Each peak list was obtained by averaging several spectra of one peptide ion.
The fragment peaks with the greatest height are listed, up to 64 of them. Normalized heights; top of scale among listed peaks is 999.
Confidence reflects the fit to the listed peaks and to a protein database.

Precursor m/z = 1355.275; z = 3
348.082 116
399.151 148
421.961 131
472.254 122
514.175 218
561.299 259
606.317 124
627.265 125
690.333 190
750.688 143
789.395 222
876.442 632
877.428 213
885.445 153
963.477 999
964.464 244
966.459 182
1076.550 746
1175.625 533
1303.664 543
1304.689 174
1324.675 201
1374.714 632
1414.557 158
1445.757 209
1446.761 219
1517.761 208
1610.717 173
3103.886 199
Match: VMEEAPDADDLMLAEN(+0.98)TADEDAAEAAAQVLSSVESEIGR
Posterior probability: 0.90
Also possible: none found
PTMs: deamidation on N16
Chemical formula: C166H267N43O71S2
Theoretical neutral mass: 4062.8045 Da
Explained intensity: 76%
Cleavages seen: 10 of 38
Organism: Escherichia coli
Residues the ladder does not order: V1-A25, S35-R39
Assigned peaks: [(561.299, "y5"), (690.333, "y6 +E"), (789.395, "y7 +V"), (876.442, "y8 +S"), (963.477, "y9 +S"), (1076.550, "y10 +L"), (1175.625, "y11 +V"), (1303.664, "y12 +Q"), (1374.714, "y13 +A"), (1445.757, "y14 +A"), (885.445, "y18-H2O^2"), (399.151, "int PDAD"), (514.175, "int PDADD"), (627.265, "int PDADDL"), (964.464, "y9 iso1"), (1304.689, "y12 iso1"), (1446.761, "y14 iso1")]

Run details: The biological material was derived from Escherichia coli. Tandem mass spectra were obtained by HCD.